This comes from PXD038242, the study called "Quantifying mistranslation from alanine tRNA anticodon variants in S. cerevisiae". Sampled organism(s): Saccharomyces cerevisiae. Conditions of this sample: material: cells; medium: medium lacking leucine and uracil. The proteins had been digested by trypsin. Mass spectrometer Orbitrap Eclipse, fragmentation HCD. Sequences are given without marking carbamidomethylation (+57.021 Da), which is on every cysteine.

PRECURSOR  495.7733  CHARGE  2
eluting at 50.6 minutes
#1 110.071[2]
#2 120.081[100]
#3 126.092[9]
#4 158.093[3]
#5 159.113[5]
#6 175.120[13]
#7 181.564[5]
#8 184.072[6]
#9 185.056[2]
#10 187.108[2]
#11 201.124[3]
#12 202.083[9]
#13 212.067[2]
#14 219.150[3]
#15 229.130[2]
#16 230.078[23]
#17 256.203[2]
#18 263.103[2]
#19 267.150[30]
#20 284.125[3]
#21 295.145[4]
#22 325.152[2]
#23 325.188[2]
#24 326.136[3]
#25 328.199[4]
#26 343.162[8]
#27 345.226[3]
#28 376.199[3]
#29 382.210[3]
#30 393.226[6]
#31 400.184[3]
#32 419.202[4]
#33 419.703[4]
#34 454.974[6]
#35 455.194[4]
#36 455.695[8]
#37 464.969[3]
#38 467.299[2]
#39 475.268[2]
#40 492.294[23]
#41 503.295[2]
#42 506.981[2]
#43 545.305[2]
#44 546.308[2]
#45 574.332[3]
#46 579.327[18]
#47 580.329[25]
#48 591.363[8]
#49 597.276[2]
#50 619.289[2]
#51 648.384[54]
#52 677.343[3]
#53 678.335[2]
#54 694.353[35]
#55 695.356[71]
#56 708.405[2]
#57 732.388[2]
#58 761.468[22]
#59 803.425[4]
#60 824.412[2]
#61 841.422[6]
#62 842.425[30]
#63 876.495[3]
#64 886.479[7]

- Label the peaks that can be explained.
  175.120 y1 +R, 393.226 y3 +FA, 492.294 y4 +V, 591.363 y5 +V, 648.384 y6 +G, 761.468 y7 +L, 876.495 y8 +D, 230.078 b2 +ND, 343.162 b3 +L, 400.184 b4 +G, 158.093 y1-NH3, 229.130 y2-NH3, 376.199 y3-NH3, 475.268 y4-NH3, 574.332 y5-NH3, 212.067 b2-H2O, 325.152 b3-H2O, 326.136 b3-NH3, 202.083 a2, 120.081 imm. F

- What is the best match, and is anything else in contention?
  NDLGVVFAR - very high, 99%

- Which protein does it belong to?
  Exosome complex component CSL4 (CSL4, P53859), residues 250 to 258.

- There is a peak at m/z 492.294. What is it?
  Peak at m/z 492.294, assigned y4: the last 4 residues (VFAR), charge 1+.